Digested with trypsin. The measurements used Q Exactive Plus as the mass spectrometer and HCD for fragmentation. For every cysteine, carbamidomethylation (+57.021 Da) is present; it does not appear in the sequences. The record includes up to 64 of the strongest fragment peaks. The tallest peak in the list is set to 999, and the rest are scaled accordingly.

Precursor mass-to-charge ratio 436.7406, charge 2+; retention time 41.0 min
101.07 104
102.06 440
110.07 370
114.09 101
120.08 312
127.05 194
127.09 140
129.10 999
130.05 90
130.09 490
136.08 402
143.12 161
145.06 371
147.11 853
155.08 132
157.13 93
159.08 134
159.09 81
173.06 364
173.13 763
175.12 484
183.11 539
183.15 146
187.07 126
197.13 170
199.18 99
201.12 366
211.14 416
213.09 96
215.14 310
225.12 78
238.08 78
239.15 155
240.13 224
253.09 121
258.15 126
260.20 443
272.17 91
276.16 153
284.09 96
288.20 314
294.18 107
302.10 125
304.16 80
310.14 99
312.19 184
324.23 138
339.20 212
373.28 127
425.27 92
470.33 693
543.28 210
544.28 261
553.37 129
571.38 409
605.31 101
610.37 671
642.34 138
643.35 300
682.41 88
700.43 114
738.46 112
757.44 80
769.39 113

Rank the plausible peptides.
{"DGETPLIK": 0.99}

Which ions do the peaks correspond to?
imm. E (102.06) | y1-H2O (129.10) | y1-NH3 (130.09) | a2 (145.06) | y1 (147.11) | b2 (173.06) | y2 (260.20) | b3-H2O (284.09) | internal TPL-H2O (294.18) | b3 (302.10) | internal TPL (312.19) | internal PLI (324.23) | y3 (373.28) | internal TPLI (425.27) | y4 (470.33) | y5-H2O (553.37) | y5 (571.38) | y6-H2O (682.41) | y6 (700.43) | y7 (757.44)